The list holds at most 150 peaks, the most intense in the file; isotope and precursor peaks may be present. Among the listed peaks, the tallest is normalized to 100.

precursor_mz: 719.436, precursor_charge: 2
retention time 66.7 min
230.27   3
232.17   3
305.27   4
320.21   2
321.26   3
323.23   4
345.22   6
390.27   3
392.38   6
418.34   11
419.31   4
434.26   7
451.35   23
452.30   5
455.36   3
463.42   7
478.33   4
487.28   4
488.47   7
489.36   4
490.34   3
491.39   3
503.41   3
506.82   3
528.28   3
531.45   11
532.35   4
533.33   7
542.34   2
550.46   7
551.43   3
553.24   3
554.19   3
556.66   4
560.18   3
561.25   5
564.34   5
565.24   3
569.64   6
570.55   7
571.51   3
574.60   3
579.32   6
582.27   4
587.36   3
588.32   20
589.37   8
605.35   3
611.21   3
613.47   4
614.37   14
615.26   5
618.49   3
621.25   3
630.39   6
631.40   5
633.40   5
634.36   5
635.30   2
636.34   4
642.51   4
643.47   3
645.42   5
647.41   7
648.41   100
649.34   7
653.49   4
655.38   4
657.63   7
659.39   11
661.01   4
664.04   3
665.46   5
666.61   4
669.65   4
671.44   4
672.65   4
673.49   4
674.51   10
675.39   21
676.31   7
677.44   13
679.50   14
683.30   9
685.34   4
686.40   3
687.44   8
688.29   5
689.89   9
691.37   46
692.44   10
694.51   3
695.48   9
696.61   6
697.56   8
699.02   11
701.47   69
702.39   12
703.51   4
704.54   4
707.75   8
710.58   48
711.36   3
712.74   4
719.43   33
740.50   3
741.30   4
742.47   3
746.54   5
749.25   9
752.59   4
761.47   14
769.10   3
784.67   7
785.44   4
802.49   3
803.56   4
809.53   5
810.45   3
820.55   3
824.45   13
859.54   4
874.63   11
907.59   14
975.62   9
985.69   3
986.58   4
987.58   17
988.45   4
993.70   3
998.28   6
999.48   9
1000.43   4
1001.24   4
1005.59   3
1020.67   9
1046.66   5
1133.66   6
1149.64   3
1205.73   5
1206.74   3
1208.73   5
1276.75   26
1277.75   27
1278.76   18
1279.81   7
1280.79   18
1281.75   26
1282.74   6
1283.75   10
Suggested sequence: (tmtpro)-SATLFYK(tmtpro) - strong, 90%
Modifications: a TMTpro tag on the N-terminus and a TMTpro tag on K7
Molecular formula: C56[13C]14H110N10[15N]4O17
Matched intensity: 16%
Backbone bonds with an ion: 6 of 6
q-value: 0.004
Neutral mass: 1436.857 Da
Residues the ladder does not order: none
Explained peaks: y(1) (451.35) | y(1) M+1 (452.30) | b(3) (564.34) | y(2) (614.37) | y(2) M+1 (615.26) | b(4)-H2O (659.39) | b(4) (677.44) | precursor-H2O++ (710.58) | y(3) (761.47) | b(5) (824.45) | y(4) (874.63) | y(5) (975.62) | b(6) (987.58) | b(6) M+1 (988.45) | y(6) (1046.66)

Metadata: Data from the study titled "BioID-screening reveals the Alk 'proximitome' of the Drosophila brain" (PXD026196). In terms of species, the sample is from Drosophila melanogaster. Recorded for this sample: material: larval brain; extract: streptavidin pull-down of biotinylated proteins. The digest was prepared with trypsin. Instrument used: Orbitrap Fusion Lumos. Fragmentation used: CID. Expect fragment mass errors of up to 0.5 m/z.